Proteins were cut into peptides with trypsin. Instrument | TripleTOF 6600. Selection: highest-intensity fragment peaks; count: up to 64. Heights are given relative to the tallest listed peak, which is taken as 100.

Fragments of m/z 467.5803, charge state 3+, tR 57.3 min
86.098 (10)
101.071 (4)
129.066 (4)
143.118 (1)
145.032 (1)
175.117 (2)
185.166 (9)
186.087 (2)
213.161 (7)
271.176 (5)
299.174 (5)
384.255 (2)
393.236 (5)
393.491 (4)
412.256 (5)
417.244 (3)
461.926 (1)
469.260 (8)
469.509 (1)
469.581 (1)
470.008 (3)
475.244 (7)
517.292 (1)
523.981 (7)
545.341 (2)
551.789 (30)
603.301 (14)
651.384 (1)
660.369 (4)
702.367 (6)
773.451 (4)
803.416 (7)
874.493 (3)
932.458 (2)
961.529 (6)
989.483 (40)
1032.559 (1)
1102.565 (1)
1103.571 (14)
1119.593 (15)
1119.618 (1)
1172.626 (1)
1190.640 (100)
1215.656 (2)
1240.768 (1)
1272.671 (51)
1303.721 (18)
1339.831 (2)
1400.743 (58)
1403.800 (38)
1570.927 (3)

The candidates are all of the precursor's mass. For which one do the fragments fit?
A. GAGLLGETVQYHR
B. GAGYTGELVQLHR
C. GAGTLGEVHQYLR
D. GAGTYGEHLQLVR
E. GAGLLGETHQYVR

A, sequence GAGLLGETVQYHR. The counts of b and y ions that match are 15 for A, 5 for B, 5 for C, 5 for D and 13 for E.

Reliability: very strong, 99%
Assigned peaks: 1272.671 y(11); 989.483 y(8); 551.789 y(9)++; 603.301 y(4); 86.098 immonium L/I; 803.416 y(6); 475.244 y(3); 702.367 y(5); 271.176 a(4); 299.174 b(4); 412.256 b(5); 129.066 b(2); 101.071 a(2); 1215.656 y(10); 186.087 b(3); 932.458 y(7); 175.117 y(1); 1102.565 y(9)